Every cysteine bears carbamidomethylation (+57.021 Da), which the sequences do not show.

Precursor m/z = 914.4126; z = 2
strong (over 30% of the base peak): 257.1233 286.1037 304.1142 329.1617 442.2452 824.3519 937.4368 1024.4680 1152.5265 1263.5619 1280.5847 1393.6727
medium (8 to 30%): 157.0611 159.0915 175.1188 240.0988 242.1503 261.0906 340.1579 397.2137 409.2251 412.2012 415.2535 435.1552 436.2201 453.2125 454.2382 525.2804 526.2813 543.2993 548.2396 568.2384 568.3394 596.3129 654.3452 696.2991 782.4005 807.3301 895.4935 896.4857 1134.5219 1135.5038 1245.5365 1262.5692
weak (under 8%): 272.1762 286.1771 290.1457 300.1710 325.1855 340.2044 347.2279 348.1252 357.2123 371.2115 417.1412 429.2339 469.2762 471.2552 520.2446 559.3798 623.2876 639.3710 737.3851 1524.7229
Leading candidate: SSEMLQQSLQQDYDR
Estimated probability: 99%
Molecular formula: C74H118N22O30S
Calculated mass: 1826.8105 Da
Bond coverage: 12 of 14
Protein match: Lysine-rich nucleolar protein 1 (Knop1, Q9Z2Q2)
Residues: 428-442
Species: Mus musculus
Fragment matches: 1024.47 y(8), 1280.58 y(10), 1152.53 y(9), 304.11 b(3), 1393.67 y(11), 257.12 int QQ, 1263.56 y(10)-NH3, 824.35 y(6), 286.10 b(3)-H2O, 937.44 y(7), 1135.50 y(9)-NH3, 696.30 y(5), 435.16 b(4), 175.12 y(1), 453.21 y(3), 568.24 y(4), 548.24 b(5), 242.15 int LQ, 1134.52 y(9)-H2O, 1262.57 y(10)-H2O, 807.33 y(6)-NH3, 157.06 b(2)-H2O, 261.09 int EM, 417.14 b(4)-H2O, 1524.72 y(12), 290.15 y(2), 520.24 a(5), 348.13 int SEM

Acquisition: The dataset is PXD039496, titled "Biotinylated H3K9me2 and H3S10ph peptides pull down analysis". Sample from Mus musculus. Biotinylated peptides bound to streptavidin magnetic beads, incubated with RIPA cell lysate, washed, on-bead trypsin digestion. The sample: strain: EGFP-SSC cell line; material: spermatogonial stem cell lysate; treatment: H3S10ph peptide bait; time: 48 h differentiation co-culture; extract: biotin-streptavidin peptide pull-down, on-bead digest. Enzyme: trypsin. Instrument = Orbitrap Fusion Lumos. Peaks come from MaxQuant's processed lists, in which most multiply charged fragments are given as 1+.